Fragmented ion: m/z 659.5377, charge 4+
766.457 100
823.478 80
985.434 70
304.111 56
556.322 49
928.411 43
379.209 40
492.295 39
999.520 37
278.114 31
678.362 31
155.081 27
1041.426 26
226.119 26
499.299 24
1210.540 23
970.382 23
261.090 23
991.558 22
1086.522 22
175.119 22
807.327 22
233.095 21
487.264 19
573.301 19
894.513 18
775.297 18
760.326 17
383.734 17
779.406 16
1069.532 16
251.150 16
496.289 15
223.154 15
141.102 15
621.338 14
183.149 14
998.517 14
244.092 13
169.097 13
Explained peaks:
* 175.119 = y_1
* 379.209 = y_3
* 492.295 = y_4
* 621.338 = y_5
* 678.362 = y_6
* 779.406 = y_7
* 1086.522 = y_10
* 970.382 = b_18-18^2
Call: QAQHEESAEGETDHSGYTGELGFR
Match probability: 90%
Runners-up: none
Mods: none | Monoisotopic mass: 2634.1219 Da | Precursor error: -0.1 ppm | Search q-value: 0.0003 | Protein: Ubiquitin recognition factor in ER-associated degradation protein 1 (UFD1, A0A3Q1N3E8) | Residues: 203-226 | Neutral mass: 2634.122 Da | Residues the ladder does not order: Q1-H14, S15-Y17, G22-F23
Likely interfering peptide: SGDRGETGPAGPAGPIGPVGAR/3 at m/z 659.34, with y_5 499.299, y_6 556.322, b_8 760.326, y_8 766.457, y_9 823.478, y_10 894.513, b_10 928.411, b_11 985.434, b_14 1210.540

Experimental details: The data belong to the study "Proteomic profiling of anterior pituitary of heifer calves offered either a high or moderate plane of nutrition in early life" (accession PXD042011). This one is from Bos taurus. Experimental condition: material: anterior pituitary; treatment: high plane of nutrition; time: 21 weeks of age. Enzyme: trypsin. Spectra were recorded on Q Exactive HF using HCD fragmentation.